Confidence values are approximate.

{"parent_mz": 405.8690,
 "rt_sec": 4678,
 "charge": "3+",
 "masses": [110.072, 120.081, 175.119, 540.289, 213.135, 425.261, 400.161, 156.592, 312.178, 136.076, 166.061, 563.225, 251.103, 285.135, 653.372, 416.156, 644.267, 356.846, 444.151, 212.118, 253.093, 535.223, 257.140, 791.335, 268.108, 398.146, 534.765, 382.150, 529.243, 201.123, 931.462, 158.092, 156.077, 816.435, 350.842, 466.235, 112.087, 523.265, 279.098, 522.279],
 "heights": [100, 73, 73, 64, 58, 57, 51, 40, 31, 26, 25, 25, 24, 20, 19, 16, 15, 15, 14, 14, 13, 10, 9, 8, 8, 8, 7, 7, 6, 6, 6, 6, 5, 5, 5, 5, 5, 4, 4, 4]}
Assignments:
y1	175.119
y2	312.178
y2^2+	156.592
y3	425.261
y3^2+	213.135
y4	540.289
y5	653.372
y6	816.435
y7	931.462
y7^2+	466.235
y8^2+	534.765
y8^3+	356.846
b2	285.135
b3	400.161
b4	563.225
b6	791.335
y1-NH3	158.092
y4-H2O	522.279
y4-NH3	523.265
b3-H2O	382.150
a2	257.140
internal DY-CO	251.103
internal HD	253.093
internal DY	279.098
internal HDY	416.156
internal HDYL	529.243
imm H	110.072
imm R-NH3	112.087
imm F	120.081
imm Y	136.076
Suggested sequence: FHDYLDLHR [confident]
Modifications: none | Elemental formula: C56H78N16O15 | Calculated monoisotopic mass: 1214.5833 Da | Precursor error: +1.6 ppm | Explained intensity: 88% | Bond coverage: 8 of 8 | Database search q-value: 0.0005 | Observed mass: 1214.585 Da | Cleavage: one end was not made by the enzyme | Residues whose order the peaks leave open: none

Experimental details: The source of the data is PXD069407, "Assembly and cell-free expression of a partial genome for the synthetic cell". A multicistronic plasmid carrying several genes relevant to a synthetic cell, forming a partial minimal genome, was expressed in the recombinant PURE cell-free system. Recorded for this sample: material: cell-free expression reaction (PURE system); time: 16 h at 37 °C; extract: tryptic digest. Proteolysis was carried out with trypsin. Spectrometer: Q Exactive.